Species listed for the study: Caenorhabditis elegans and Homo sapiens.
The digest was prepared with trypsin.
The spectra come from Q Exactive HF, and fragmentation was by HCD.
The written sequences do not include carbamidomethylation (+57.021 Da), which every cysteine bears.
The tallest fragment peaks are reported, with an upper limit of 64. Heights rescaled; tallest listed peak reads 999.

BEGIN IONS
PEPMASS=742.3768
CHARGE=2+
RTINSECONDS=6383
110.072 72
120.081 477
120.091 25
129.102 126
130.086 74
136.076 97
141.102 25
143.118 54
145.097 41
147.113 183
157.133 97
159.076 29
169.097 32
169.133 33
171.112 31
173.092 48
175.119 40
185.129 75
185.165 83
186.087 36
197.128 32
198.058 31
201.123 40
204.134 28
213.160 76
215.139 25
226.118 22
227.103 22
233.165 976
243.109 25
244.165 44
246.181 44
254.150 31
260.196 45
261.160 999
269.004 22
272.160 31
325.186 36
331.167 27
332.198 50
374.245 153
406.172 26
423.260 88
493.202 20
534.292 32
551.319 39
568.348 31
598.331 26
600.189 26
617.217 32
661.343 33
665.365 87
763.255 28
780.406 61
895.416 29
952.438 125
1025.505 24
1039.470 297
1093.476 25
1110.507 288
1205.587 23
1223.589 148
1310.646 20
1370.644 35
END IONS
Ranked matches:
- IFLASGDDNQYLK: 99%
Formula: C67H102N16O22 | Monoisotopic mass: 1482.7355 Da | Error: +2.4 ppm | Intensity explained: 78% | Backbone bonds with an ion: 10 of 12 | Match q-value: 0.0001 | Protein's organism: Caenorhabditis elegans | Precursor neutral mass: 1482.739 Da | Residues the ladder does not order: I1-F2
Peak annotations: 120.081: immonium F, 129.102: y1-H2O, 130.086: y1-NH3, 136.076: immonium Y, 147.113: y1, 157.133: int. LA-CO, 159.076: int. AS, 185.129: int. LA, 233.165: a2, 243.109: int. NQ, 254.150: int. LAS-H2O, 260.196: y2, 261.160: b2, 272.160: int. LAS, 332.198: int. FLA, 374.245: b3, 406.172: int. NQY, 423.260: y3, 534.292: y4-NH3, 551.319: y4, 665.365: y5, 895.416: y7, 952.438: y8, 1039.470: y9, 1093.476: y10-NH3, 1110.507: y10, 1205.587: y11-H2O, 1223.589: y11